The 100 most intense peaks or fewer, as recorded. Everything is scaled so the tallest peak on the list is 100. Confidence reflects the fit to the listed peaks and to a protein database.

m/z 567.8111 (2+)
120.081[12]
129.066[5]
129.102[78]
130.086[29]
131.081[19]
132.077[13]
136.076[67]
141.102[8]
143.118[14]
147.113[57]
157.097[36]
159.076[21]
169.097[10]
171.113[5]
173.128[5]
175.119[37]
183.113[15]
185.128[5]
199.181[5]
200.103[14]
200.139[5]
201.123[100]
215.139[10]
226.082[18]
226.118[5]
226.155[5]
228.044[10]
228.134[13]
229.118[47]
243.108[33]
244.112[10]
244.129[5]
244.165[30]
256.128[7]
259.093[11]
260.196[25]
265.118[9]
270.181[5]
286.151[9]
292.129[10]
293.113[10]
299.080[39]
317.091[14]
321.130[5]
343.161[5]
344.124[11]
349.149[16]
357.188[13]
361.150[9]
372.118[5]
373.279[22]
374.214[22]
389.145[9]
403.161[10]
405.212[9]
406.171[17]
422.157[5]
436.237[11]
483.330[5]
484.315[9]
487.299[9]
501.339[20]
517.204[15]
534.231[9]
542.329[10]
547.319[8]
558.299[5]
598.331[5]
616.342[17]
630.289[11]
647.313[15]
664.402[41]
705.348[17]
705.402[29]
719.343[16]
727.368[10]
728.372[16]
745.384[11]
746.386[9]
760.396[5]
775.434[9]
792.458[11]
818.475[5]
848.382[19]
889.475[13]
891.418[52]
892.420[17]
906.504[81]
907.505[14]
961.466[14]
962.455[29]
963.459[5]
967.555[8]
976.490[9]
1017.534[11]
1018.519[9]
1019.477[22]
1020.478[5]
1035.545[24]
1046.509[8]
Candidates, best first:
- VENQYQLLK (0.99)
Modified residues: none
Formula: C51H83N13O16
Monoisotopic mass: 1133.6081 Da
Precursor mass error: -0.4 ppm
Bond coverage: 8 of 8
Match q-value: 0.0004
From protein: Inhibitor of nuclear factor kappa-B kinase-interacting protein (IKBIP, Q70UQ0)
Location: 72-80
Species: Homo sapiens
Order taken from the database: none
Fragment annotation: 147.113 (y1) | 260.196 (y2) | 373.279 (y3) | 501.339 (y4) | 664.402 (y5) | 792.458 (y6) | 906.504 (y7) | 1035.545 (y8) | 229.118 (b2) | 343.161 (b3) | 129.102 (y1-H2O) | 130.086 (y1-NH3) | 483.330 (y4-H2O) | 484.315 (y4-NH3) | 775.434 (y6-NH3) | 889.475 (y7-NH3) | 1017.534 (y8-H2O) | 1018.519 (y8-NH3) | 201.123 (a2) | 405.212 (int YQL) | 406.171 (int NQY) | 534.231 (int NQYQ) | 136.076 (immonium Y) | 907.505 (y7 iso1)

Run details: The analysed material came from Homo sapiens. Sample details: strain: LX-2; material: hepatic stellate cells (live-cell labeling); comparison: 10 µM DP-PT probe versus no-probe control. For digestion, trypsin was used. Spectra were recorded on Q Exactive using HCD fragmentation.